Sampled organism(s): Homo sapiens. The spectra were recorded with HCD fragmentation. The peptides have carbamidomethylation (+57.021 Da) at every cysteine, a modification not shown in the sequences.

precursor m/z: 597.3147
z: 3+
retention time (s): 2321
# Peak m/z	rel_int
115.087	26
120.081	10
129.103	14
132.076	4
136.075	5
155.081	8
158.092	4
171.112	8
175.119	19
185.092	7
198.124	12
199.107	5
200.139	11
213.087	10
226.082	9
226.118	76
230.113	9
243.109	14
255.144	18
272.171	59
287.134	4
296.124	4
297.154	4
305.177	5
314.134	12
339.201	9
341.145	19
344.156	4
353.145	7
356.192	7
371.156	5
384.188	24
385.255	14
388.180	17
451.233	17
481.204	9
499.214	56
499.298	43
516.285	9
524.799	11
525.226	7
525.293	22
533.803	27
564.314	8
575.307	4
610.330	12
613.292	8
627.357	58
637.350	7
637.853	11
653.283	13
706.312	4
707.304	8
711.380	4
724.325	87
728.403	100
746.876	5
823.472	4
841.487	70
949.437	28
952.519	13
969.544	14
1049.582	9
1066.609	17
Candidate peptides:
- DPTGQPGAPQLTQNIPR: 0.90
PTMs: none | Molecular formula: C76H124N24O26 | Monoisotopic mass: 1788.9119 Da | Precursor error: +5.8 ppm | Share of listed intensity explained: 82% | Protein's organism: Homo sapiens
What each peak is:
ion	m/z
y1	175.119
y2	272.171
y3	385.255
y4	499.298
y5	627.357
y6	728.403
y7	841.487
y8	969.544
y9++	533.803
b2	213.087
b3	314.134
b4	371.156
b5	499.214
b7	653.283
b8	724.325
b10	949.437
y1-NH3	158.092
y2-NH3	255.144
y5-NH3	610.330
y6-NH3	711.380
y6-NH3++	356.192
y7-H2O	823.472
y8-NH3	952.519
y9-H2O++	524.799
y9-NH3++	525.293
y12-H2O++	637.350
b3-H2O	296.124
b4-H2O	353.145
b5-H2O	481.204
b8-H2O	706.312
b8-NH3	707.304
a2	185.092
int(PG)	155.081
int(PT-CO)	171.112
int(QP-CO)	198.124
int(PT)	199.107
int(QP)	226.118
int(TQ)	230.113
int(QN)	243.109
int(TGQ)	287.134
int(APQ)	297.154
int(PQL)	339.201
int(TQN)	344.156
int(PTGQ)	384.188
int(PGAPQL)	564.314